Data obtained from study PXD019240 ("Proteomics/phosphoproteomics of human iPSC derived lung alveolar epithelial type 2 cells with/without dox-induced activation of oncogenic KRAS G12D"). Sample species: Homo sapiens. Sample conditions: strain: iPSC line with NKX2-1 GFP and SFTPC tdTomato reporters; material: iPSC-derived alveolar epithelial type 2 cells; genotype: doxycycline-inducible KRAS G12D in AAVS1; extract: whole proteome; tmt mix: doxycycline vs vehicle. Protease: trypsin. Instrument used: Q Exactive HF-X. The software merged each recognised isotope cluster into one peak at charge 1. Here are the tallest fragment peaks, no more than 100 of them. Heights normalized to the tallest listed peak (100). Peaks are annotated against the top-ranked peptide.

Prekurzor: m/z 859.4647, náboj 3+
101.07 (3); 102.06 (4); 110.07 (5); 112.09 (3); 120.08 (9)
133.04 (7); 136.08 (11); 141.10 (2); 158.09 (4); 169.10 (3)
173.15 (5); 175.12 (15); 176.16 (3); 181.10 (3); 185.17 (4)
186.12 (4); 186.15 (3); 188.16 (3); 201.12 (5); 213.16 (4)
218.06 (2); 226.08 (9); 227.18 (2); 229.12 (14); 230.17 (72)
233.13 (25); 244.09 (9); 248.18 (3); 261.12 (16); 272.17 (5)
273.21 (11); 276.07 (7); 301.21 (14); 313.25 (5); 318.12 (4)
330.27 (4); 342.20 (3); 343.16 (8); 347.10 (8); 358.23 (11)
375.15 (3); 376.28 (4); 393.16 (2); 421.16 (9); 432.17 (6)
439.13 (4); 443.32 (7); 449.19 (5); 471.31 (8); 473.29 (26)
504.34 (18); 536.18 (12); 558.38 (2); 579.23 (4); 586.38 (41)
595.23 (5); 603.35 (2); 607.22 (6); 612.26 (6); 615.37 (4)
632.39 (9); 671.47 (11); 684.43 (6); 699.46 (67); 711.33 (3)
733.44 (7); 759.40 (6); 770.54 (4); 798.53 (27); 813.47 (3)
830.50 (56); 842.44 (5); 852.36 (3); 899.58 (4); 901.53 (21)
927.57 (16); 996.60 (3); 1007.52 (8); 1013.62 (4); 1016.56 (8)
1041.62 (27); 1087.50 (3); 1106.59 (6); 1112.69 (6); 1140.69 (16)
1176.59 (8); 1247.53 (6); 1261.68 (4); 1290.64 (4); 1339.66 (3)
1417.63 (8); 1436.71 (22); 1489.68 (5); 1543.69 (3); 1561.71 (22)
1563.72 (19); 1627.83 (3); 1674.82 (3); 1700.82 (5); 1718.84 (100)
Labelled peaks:
y2 504.34
y3 632.39
y4 733.44
y5 830.50
y6 901.53
y7 1016.56
y8 1176.59
y9 1339.66
y10 1436.71
b2 473.29
b3 586.38
b4 699.46
b5 798.53
b6 927.57
b7 1041.62
b8 1140.69
y3-NH3 615.37
y5-NH3 813.47
a1 330.27
a3 558.38
a4 671.47
a5 770.54
a6 899.58
a7 1013.62
a8 1112.69
internal-DLL 342.20
internal-VEN 343.16
internal-C(cam)DA 347.10
internal-PYC(cam) 421.16
internal-YC(cam)D 439.13
internal-PYC(cam)D 536.18
internal-PYC(cam)DA 607.22
internal-PTQK(tmt) 684.43
imm Q 101.07
imm E 102.06
imm C(cam) 133.04
imm Y 136.08
intact tag 230.17
Suggested sequence: K(tmt)DLLVENVPYC(cam)DAPTQK(tmt)Q
Match confidence: very high, 99%
Mods: a TMT 6/10/11-plex tag on K1, carbamidomethylation on C11 and a TMT 6/10/11-plex tag on K17 | Molecular formula: C108[13C]8H188N26[15N]2O35S | Calculated monoisotopic mass: 2575.3722 Da | Explained intensity: 54% | Bond coverage: 15 of 17 | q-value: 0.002 | Precursor neutral mass: 2575.372 Da